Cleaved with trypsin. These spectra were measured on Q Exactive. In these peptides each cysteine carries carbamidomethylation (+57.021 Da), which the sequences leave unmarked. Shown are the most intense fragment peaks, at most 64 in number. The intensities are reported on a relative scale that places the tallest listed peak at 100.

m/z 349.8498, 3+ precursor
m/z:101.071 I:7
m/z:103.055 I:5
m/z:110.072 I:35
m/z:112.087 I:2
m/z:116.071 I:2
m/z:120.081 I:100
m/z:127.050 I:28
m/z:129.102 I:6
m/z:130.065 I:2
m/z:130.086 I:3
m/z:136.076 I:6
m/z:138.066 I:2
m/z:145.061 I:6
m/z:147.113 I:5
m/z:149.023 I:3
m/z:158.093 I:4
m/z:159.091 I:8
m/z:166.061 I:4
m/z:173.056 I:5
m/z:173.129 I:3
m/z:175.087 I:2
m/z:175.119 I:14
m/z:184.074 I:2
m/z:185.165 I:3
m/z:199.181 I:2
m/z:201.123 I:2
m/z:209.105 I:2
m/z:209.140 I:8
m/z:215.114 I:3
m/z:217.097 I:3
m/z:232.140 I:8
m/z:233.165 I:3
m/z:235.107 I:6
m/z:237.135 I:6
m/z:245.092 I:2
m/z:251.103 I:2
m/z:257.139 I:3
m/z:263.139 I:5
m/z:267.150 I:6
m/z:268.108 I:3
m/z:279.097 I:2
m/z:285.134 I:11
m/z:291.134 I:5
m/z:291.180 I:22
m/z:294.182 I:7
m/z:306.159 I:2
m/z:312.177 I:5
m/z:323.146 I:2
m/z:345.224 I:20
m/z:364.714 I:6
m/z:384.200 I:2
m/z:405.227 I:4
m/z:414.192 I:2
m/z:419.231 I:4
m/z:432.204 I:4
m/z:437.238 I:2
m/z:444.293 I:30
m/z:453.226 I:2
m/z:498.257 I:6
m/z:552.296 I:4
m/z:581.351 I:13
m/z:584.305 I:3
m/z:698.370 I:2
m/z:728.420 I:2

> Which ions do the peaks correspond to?
175.119 [y(1) +R] | 232.140 [y(2) +G] | 345.224 [y(3) +I] | 444.293 [y(4) +V] | 581.351 [y(5) +H] | 291.180 [y(5)^2] | 728.420 [y(6) +F] | 364.714 [y(6)^2] | 173.056 [b(2) +GD] | 158.093 [y(1)-NH3] | 215.114 [y(2)-NH3] | 145.061 [a(2)] | 209.140 [int(HV-CO)] | 237.135 [int(HV)] | 257.139 [int(FH-CO)] | 285.134 [int(FH)] | 384.200 [int(FHV)] | 432.204 [int(FFH)] | 110.072 [immonium H] | 112.087 [immonium R-NH3] | 120.081 [immonium F]

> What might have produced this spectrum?
GDFFHVIGR [99%]

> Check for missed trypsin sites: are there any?
No.